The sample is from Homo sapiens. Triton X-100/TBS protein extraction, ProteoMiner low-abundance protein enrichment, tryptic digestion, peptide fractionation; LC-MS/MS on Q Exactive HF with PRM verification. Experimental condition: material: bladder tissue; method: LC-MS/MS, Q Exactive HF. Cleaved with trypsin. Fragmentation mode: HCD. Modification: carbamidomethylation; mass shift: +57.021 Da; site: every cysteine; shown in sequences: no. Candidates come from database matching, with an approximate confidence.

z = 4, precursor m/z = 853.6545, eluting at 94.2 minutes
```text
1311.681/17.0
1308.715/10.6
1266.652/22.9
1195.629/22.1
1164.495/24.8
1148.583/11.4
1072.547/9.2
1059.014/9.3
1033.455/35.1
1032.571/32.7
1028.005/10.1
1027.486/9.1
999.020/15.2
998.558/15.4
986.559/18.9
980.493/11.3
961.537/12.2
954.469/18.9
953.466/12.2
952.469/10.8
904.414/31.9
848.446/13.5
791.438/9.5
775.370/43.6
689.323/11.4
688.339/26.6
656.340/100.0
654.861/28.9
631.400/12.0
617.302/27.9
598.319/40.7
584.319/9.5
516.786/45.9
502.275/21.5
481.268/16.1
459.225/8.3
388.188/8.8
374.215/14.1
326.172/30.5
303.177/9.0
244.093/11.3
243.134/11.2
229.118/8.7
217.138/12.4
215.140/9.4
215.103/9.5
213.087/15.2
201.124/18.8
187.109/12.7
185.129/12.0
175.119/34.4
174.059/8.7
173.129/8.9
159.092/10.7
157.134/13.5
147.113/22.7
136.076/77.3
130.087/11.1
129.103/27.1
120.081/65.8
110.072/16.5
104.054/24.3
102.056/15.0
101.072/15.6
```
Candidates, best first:
  AFIHHELLAYLYSSADQSSLMEESADQAQR via the M+1 peak 0.90
Modifications: none | Formula: C148H224N40O51S | Calculated monoisotopic mass: 3409.5885 Da | Explained intensity: 62% | Backbone bonds with an ion: 16 of 29 | Order not shown by the fragments: A1-L7, Y12-Q17, S18-L20
Interpreted peaks:
ion	m/z
imm Q	101.072
imm E	102.056
imm M	104.054
imm H	110.072
imm F	120.081
imm Y	136.076
int(LA-CO)	157.134
int(SL-CO)	173.129
y1	175.119
int(LA)	185.129
int(SL)	201.124
int(EL-CO)	215.140
int(EL)	243.134
int(DQ)	244.093
y2	303.177
y3	374.215
y7^2+	388.188
b8^2+	481.268
y4	502.275
b9^2+	516.786
b10^2+	598.319
y5	617.302
b11^2+	654.861
y6	688.339
y7	775.370
b7	848.446
y8	904.414
b17^2+	980.493
b9	1032.571
y9	1033.455
b19-NH3^2+	1059.014
y10	1164.495
b10	1195.629
b11	1308.715